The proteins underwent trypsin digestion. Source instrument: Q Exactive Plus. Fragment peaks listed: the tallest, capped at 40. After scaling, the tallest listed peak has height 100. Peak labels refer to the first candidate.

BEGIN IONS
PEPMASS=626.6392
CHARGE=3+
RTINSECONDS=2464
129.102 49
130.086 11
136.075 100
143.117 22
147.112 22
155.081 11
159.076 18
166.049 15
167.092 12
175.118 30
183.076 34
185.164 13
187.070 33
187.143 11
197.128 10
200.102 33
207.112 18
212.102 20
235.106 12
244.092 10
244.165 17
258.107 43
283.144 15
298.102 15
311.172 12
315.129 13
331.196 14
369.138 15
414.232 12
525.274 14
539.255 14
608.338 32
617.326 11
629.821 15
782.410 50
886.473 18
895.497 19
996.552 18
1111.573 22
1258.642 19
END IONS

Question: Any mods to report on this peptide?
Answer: Yes. Modification(s): carbamidomethylation on H14.

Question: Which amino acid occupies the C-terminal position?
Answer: K, that is, lysine.

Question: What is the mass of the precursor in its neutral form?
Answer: 1876.896 Da, which is the difference m/z − 1.00728 multiplied by 3.

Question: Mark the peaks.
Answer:
- 129.102: y1-H2O+
- 130.086: y1-NH3+
- 136.075: imm(Y)
- 147.112: y1+
- 159.076: internal-GT
- 183.076: b2-NH3+
- 187.070: internal-DA
- 200.102: b2+
- 207.112: internal-AY-CO
- 235.106: internal-AY
- 244.092: internal-QD
- 244.165: y2+
- 258.107: internal-DAA
- 298.102: b3-NH3+
- 315.129: b3+
- 331.196: y3+
- 369.138: b4-NH3+
- 525.274: y4+
- 629.821: y11++
- 782.410: y7+
- 895.497: y8+
- 996.552: y9+
- 1111.573: y10+
- 1258.642: y11+

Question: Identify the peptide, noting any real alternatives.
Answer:
- AQDAAYFDTLGTVH[Carbamidomethyl]SPK [probable]

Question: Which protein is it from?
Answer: Carbonic anhydrase (CA, Q945G8), residues 75 to 91; the same sequence is also encoded elsewhere (other genes: 1).

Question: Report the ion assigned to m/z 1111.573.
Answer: Peak m/z 1111.573 -> y10+: the last 10 residues (DTLGTVHSPK), charge 1+.

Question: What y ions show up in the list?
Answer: y1, y2, y3, y4, y7, y8, y9, y10 and y11.